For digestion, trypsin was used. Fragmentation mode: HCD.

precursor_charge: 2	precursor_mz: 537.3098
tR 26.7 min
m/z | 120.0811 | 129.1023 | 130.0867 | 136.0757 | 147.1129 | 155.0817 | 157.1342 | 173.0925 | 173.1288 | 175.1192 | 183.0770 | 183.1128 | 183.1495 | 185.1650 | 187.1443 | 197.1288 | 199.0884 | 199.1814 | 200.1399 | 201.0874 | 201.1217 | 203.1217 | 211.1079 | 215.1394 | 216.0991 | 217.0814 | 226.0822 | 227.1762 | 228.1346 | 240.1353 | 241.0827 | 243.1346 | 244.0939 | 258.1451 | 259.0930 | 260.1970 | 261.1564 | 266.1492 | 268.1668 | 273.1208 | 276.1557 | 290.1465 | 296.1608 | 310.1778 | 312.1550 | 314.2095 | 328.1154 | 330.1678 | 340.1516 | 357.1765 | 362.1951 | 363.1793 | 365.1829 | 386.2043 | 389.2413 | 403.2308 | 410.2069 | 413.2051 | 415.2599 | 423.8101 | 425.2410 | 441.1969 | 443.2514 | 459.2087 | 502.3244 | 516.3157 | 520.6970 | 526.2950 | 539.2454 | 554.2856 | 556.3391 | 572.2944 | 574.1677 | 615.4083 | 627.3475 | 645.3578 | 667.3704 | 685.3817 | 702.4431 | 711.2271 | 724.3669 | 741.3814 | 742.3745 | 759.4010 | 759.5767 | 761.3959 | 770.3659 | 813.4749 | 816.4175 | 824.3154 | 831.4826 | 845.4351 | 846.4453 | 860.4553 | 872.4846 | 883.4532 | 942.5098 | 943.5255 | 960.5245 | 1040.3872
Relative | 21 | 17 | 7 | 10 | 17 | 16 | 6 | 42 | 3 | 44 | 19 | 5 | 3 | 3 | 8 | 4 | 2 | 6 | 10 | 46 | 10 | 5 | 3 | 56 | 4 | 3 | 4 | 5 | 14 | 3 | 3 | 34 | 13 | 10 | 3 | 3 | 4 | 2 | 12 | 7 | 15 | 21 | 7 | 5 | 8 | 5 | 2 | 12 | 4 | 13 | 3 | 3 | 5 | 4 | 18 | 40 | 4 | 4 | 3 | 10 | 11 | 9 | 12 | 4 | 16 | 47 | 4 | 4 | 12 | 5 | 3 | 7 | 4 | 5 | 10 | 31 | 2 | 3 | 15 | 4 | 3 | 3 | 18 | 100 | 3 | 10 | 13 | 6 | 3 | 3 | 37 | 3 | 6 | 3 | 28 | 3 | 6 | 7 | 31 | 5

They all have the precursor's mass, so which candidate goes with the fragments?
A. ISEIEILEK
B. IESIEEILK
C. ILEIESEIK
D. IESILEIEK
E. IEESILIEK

E: IEESILIEK.

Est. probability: 0.99
Marked peaks:
a2 215.1394
y7 831.4826
b2 243.1346
y8 960.5245
y3 389.2413
y1 147.1129
y1-H2O 129.1023
y4 502.3244
y2 276.1557
y6 702.4431
internal-ESIL 443.2514
internal-ESI 330.1678
y2-H2O 258.1451
b4-H2O 441.1969
internal-ESI-H2O 312.1550
b5 572.2944
y1-NH3 130.0867
y8-H2O 942.5098
y7-H2O 813.4749
b5-H2O 554.2856
internal-SIL 314.2095
y5 615.4083
b4 459.2087
b6 685.3817
b6-H2O 667.3704
Probably mixed in: EAINELIDR [z=2] - y1 175.1192, b2 201.0874, y2 290.1465, y3 403.2308, y4 516.3157, y5 645.3578, y6 759.4010, y7 872.4846, y8 943.5255